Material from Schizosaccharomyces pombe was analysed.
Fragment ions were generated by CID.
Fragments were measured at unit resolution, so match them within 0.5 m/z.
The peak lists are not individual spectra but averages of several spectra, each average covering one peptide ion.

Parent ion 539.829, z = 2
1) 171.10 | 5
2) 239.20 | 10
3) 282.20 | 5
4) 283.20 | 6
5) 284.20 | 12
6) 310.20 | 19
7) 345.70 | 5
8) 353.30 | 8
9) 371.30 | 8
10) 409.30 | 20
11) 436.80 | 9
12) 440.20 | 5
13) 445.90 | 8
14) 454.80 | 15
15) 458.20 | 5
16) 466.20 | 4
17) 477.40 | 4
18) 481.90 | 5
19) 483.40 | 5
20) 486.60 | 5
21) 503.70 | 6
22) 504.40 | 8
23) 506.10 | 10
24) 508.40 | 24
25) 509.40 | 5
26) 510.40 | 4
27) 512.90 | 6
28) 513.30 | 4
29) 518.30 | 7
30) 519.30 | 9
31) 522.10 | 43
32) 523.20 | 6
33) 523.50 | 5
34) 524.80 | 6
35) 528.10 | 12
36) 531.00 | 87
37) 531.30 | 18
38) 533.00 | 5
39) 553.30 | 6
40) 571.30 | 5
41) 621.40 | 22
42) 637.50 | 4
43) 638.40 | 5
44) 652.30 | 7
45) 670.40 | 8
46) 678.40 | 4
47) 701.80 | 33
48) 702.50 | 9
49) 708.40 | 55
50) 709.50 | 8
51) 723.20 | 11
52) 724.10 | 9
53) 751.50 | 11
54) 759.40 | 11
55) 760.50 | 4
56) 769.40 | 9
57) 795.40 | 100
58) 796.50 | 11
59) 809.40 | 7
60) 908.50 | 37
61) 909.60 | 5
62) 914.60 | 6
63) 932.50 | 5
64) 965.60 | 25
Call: LGLSSIVVYK (99%)
Theoretical neutral mass: 1077.6434 Da | Species: Schizosaccharomyces pombe
Fragment assignments: y2 = 310.20, y3 = 409.30, y4 = 508.40, y5 = 621.40, y6 = 708.40, y7 = 795.40, y8 = 908.50, y8^2 = 454.80, y9 = 965.60, y9^2 = 483.40, b2 = 171.10, b3 = 284.20, b4 = 371.30, b5 = 458.20, b6 = 571.30, b7 = 670.40, b8 = 769.40, b9 = 932.50, b4-18 = 353.30, b5-18 = 440.20, b6-18 = 553.30, b8-18 = 751.50, b9-18 = 914.60, p-18^2 = 531.00, y4 13C = 509.40, y6 13C = 709.50, y7 13C = 796.50, y8 13C = 909.60